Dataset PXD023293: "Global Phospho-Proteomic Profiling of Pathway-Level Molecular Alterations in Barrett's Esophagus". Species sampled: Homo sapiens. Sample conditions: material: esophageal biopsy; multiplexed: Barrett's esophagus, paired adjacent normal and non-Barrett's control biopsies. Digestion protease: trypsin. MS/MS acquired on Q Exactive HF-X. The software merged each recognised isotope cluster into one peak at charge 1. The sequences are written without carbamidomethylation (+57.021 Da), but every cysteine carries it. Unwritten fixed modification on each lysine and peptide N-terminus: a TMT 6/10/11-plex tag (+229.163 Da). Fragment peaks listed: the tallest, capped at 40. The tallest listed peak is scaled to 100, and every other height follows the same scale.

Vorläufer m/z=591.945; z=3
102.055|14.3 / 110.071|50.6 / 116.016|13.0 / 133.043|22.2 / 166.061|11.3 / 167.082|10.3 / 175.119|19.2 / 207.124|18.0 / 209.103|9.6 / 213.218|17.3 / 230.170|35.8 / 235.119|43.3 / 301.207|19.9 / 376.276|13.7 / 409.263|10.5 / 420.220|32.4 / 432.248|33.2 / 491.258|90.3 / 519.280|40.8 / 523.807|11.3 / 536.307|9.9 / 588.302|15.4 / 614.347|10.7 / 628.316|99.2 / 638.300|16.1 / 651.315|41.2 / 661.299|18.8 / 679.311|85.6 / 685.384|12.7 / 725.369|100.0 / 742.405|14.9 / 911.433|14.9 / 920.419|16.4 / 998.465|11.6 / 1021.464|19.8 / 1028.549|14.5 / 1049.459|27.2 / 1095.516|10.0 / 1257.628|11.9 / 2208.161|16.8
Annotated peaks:
175.119  y1
420.220  y4
491.258  y5
628.316  y6
725.369  y7
911.433  y9
998.465  y10
1095.516  y11
301.207  b1
432.248  b2
519.280  b3
679.311  b4
920.419  b7
1049.459  b8
661.299  b4-H2O
651.315  a4
1021.464  a8
207.124  int(PH-CO)
209.103  int(HA)
235.119  int(PH)
102.055  imm. E
110.071  imm. H
133.043  imm. C(cam)
230.170  tag ion
Match: AMSCPSGEPHASTGR
Estimated confidence: firm
Lower-ranked matches: n/a
Modifications: only the fixed ones
Molecular formula: C68[13C]4H117N22[15N]O25S2
Explained intensity: 81%
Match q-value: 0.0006
Species: Homo sapiens
Neutral mass: 1772.813 Da